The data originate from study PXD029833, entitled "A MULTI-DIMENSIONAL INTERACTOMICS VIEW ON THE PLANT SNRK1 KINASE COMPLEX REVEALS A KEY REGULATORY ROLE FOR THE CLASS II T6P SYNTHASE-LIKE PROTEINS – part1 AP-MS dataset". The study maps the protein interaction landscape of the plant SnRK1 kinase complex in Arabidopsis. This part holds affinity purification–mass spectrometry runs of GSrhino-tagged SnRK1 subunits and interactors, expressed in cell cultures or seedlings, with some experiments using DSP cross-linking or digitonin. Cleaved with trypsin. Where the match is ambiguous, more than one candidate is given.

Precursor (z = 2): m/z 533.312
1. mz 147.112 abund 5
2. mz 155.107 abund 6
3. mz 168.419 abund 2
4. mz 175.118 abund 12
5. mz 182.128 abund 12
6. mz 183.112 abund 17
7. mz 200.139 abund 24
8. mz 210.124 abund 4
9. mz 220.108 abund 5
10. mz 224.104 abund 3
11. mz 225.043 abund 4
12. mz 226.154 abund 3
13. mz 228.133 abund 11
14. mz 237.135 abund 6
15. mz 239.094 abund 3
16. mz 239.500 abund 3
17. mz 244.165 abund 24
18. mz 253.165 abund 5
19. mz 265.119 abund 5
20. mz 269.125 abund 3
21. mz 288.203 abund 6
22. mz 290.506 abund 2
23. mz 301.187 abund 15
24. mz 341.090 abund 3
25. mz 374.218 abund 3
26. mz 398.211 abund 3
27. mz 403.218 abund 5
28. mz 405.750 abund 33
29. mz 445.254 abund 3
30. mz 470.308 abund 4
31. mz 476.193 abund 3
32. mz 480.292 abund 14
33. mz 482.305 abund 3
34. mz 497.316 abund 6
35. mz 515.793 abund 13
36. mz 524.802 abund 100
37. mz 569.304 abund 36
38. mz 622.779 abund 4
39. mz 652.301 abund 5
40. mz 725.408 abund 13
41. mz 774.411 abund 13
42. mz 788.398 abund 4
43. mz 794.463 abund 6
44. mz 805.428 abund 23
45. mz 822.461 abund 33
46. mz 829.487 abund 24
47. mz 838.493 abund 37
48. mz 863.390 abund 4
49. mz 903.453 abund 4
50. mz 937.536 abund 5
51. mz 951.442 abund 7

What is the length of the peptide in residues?
10 residues.

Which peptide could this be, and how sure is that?
QVIRPGNGPK (high)

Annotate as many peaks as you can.
- y1+, 147.112
- a2+, 200.139
- b2-H2O+, 210.124
- y2-H2O+, 226.154
- b2+, 228.133
- y2+, 244.165
- int. PGN, 269.125
- y3+, 301.187
- b7-H2O++, 374.218
- y4-NH3+, 398.211
- b8-NH3++, 403.218
- b4-NH3+, 480.292
- b4+, 497.316
- p-NH3++, 524.802
- y6+, 569.304
- y7+, 725.408
- a8+, 794.463
- b8-NH3+, 805.428
- b8+, 822.461
- y8+, 838.493

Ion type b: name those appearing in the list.
b2, b4 and b8.

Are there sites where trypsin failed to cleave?
No.

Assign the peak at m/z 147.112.
The identity of the m/z 147.112 peak is y1+: the last residue (K), charge 1+.

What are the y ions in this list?
y1, y2, y3, y6, y7 and y8.